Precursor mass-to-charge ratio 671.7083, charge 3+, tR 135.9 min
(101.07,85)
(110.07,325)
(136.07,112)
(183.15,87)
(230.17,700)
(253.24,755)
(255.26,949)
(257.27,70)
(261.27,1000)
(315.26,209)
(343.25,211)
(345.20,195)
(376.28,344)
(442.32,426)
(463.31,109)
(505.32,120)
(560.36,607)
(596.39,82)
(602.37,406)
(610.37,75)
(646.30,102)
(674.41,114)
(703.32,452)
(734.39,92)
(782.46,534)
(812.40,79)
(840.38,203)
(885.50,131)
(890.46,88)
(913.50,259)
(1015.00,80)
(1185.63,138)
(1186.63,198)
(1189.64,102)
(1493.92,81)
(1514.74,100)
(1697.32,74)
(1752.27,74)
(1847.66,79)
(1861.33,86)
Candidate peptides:
* [TMT6plex]-IVPGEGMPLSQDPSK[TMT6plex] (99%)
Formula: C83[13C]8H151N19[15N]2O27S
Theoretical neutral mass: 2012.1018 Da
Precursor mass error: +0.6 ppm
Matched intensity: 36%
Cleavages seen: 8 of 14
Organism: Mytilus galloprovincialis
Precursor neutral mass: 2012.103 Da
Marked peaks:
101.07  Q immonium
230.17  whole tag
315.26  a1
343.25  b1
376.28  y1
442.32  b2
463.31  y2
560.36  y3
596.39  b4
782.46  b6
913.50  b7

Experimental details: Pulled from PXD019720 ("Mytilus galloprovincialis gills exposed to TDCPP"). Organism: Mytilus galloprovincialis. Conditions of this sample: run type: fraction series; material: gills; mixed conditions: control, solvent control (acetone) and TDCPP 10 µg/L at 7 and 28 days; extract: high pH reversed-phase peptide fraction; fraction: fraction 5. Proteolysis was carried out with trypsin. Instrument = LTQ Orbitrap Elite.